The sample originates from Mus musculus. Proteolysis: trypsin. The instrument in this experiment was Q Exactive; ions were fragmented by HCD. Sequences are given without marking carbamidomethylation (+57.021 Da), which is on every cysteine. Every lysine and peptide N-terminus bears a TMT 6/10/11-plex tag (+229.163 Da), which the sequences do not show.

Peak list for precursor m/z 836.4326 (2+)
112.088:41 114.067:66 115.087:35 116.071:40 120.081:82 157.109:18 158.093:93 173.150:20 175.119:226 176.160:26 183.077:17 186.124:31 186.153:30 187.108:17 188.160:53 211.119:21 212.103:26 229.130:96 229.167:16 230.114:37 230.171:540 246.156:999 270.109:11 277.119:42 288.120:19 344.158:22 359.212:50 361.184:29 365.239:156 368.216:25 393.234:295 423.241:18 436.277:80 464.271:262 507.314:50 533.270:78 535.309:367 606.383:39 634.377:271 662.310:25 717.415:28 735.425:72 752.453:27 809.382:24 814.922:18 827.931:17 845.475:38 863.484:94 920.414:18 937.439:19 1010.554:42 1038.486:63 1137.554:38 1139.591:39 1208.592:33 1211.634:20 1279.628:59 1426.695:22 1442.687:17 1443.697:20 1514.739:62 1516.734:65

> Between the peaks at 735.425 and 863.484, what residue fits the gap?
With a residue mass of 128.059, glutamine (Q) matches the gap of 128.059.

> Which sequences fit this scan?
YAAVTQFEATDAR
Confidence in the match: very strong

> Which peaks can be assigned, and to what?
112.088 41 Imm-R-NH3
114.067 66 none
115.087 35 none
116.071 40 none
120.081 82 Imm-F
157.109 18 y1-H2O
158.093 93 y1-NH3
173.150 20 none
175.119 226 y1
176.160 26 none
183.077 17 none
186.124 31 none
186.153 30 none
187.108 17 none
188.160 53 none
211.119 21 none
212.103 26 TQ-H2O internal
229.130 96 y2-NH3
229.167 16 none
230.114 37 TQ internal
230.171 540 cleaved tag
246.156 999 y2
270.109 11 ATD-H2O internal
277.119 42 FE internal
288.120 19 ATD internal
344.158 22 y3-NH3
359.212 50 none
361.184 29 y3
365.239 156 a1
368.216 25 none
393.234 295 b1
423.241 18 none
436.277 80 a2
464.271 262 b2
507.314 50 a3
533.270 78 y5
535.309 367 b3
606.383 39 a4
634.377 271 b4
662.310 25 y6
717.415 28 b5-H2O
735.425 72 b5
752.453 27 none
809.382 24 y7
814.922 18 none
827.931 17 none
845.475 38 b6-H2O
863.484 94 b6
920.414 18 y8-NH3
937.439 19 y8
1010.554 42 b7
1038.486 63 y9
1137.554 38 y10
1139.591 39 b8
1208.592 33 y11
1211.634 20 none
1279.628 59 y12
1426.695 22 b11
1442.687 17 none
1443.697 20 none
1514.739 62 none
1516.734 65 none

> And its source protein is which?
Puromycin-sensitive aminopeptidase (Npepps, Q11011), residues 174 to 186.

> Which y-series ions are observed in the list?
y1, y2, y3, y5, y6, y7, y8, y9, y10, y11 and y12.